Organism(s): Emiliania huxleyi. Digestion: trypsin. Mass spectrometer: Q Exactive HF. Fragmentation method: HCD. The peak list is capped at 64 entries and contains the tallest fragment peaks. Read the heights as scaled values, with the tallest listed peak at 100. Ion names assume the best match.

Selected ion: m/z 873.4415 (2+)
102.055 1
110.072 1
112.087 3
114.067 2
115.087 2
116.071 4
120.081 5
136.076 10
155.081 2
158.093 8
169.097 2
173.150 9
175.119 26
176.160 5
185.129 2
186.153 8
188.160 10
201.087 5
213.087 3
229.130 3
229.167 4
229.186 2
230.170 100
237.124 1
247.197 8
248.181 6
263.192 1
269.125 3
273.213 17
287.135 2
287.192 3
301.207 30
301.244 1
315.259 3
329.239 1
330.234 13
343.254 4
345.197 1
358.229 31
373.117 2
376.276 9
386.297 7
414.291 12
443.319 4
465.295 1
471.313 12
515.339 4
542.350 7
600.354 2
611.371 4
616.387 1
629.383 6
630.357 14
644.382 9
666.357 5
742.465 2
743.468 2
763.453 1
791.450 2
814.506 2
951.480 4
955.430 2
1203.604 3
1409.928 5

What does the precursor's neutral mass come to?
Subtract 1.00728 from the m/z and multiply the result by 2: 1744.868 Da.

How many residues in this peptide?
Peptide length = 13 residues.

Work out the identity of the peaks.
| m/z | ion |
|---|---|
| 175.119 | y1 |
| 666.357 | y6 |
| 955.430 | y8 |
| 301.207 | b1 |
| 414.291 | b2 |
| 515.339 | b3 |
| 644.382 | b4 |
| 791.450 | b5 |
| 951.480 | b6 |
| 158.093 | y1-NH3 |
| 229.130 | y2-NH3 |
| 273.213 | a1 |
| 386.297 | a2 |
| 616.387 | a4 |
| 763.453 | a5 |
| 102.055 | E immonium |
| 112.087 | R-NH3 immonium |
| 120.081 | F immonium |
| 136.076 | Y immonium |
| 230.170 | cleaved tag |

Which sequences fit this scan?
1. [TMT6plex]-AITEFC[Carbamidomethyl]ETYGVAR - 0.99

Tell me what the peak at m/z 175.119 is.
The peak at m/z 175.119 belongs to y1, i.e. the last residue (R), charge 1+.